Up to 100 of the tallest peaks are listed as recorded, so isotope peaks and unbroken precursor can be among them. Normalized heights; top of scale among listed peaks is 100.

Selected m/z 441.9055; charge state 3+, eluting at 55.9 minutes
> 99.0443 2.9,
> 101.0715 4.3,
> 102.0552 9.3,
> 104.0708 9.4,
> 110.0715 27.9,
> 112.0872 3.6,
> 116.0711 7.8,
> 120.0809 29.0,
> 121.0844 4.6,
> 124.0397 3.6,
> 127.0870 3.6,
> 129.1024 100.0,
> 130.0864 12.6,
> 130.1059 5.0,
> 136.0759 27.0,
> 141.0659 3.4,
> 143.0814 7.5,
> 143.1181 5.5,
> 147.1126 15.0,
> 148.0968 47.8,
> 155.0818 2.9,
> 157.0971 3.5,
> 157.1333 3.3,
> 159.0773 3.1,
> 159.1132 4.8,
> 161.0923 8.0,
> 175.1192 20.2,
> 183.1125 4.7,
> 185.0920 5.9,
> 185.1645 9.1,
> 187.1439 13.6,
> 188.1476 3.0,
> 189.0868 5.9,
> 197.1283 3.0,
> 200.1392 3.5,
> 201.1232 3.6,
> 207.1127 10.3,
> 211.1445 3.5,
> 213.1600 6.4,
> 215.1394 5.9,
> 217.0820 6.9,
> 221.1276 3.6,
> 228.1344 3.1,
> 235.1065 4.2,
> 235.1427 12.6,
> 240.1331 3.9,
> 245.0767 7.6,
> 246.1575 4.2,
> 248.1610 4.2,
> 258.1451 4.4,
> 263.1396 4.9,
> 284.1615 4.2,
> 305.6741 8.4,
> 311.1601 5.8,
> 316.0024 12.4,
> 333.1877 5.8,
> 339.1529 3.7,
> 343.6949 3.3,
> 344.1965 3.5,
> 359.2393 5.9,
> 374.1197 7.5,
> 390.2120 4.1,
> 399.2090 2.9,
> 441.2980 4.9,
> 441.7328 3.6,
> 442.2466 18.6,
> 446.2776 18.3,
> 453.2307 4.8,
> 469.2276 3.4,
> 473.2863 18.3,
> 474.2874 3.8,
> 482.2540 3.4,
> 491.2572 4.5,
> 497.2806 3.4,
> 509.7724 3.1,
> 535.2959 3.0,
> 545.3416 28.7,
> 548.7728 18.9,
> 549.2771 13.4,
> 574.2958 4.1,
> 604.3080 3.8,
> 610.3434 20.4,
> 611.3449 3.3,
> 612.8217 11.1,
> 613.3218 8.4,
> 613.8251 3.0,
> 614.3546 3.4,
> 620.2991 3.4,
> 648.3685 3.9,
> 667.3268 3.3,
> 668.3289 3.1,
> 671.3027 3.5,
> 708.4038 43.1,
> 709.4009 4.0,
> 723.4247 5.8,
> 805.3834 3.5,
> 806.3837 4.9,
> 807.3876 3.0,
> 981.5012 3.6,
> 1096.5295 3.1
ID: VKDEELHNLAR
Confidence in the match: almost certain, 99%
Alternatives: none found
Modifications: none
Explained intensity: 24%
Measured neutral mass: 1322.695 Da
Residues the ladder does not order: none
Peak labels: immonium H at 110.0715, y(5) at 610.3434, y(1) at 175.1192, y(9)++ at 548.7728, y(4) at 473.2863, y(9)++ 13C at 549.2771, y(10)++ at 612.8217, immonium E at 102.0552, y(5)++ at 305.6741, y(10)++ 13C at 613.3218, DEE internal at 374.1197, y(3) at 359.2393, y(6) at 723.4247, y(8)++ at 491.2572, y(2) at 246.1575, y(10)-NH3++ at 604.3080, y(4) 13C at 474.2874, immonium R-NH3 at 112.0872, y(8) at 981.5012, b(2)-NH3 at 211.1445, y(8)-H2O++ at 482.2540, y(5) 13C at 611.3449, y(9) at 1096.5295, y(10)++ 13C2 at 613.8251

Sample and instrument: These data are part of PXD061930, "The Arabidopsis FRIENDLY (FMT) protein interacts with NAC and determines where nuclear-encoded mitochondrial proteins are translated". The sample under study is from Arabidopsis thaliana. Experimental condition: material: seedlings; time: 8 days growth, 6 h biotin labelling; medium: liquid medium; extract: streptavidin-purified biotinylated proteins, on-bead trypsin digest. For digestion, trypsin was used. The instrument in this experiment was Q Exactive Plus.